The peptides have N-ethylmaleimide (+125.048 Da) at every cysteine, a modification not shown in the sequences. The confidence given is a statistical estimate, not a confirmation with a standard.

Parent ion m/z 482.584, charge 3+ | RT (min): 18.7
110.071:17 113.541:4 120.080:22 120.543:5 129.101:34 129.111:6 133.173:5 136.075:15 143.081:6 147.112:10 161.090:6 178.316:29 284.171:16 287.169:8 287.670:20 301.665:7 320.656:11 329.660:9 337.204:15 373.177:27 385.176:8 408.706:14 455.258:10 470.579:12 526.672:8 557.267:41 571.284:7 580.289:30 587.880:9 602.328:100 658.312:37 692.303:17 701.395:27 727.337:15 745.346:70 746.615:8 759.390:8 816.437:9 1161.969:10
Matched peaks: y1 (147.112); y2 (284.171); y5 (557.267); y6 (658.312); y6(2+) (329.660); y7 (745.346); y7(2+) (373.177); y11(2+) (580.289); b3 (287.169); b5 (455.258); b6 (602.328); b6(2+) (301.665); b7 (701.395); y1-18 (129.101); y6-18(2+) (320.656); y7-18 (727.337); y11-18(2+) (571.284); imm H (110.071); imm F (120.080)
Ranking: {"TGKPAFVSTSGEHK": "very high"}
Modifications: none | Calculated monoisotopic mass: 1444.7310 Da | Share of listed intensity explained: 70% | Bonds covered: 8 of 13 | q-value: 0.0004 | Order not fixed by the main ion series: T1-K3, P4-A5, S10-E12

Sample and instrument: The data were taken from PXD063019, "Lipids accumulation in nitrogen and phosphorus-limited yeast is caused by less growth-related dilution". The study covers Yarrowia lipolytica and Rhodotorula toruloides. Conditions of this sample: strain: IFO0880; material: cells; method: label-free data-dependent acquisition, Orbitrap Fusion Lumos. Peptides were produced with trypsin as the protease. Tandem mass spectra were obtained by HCD.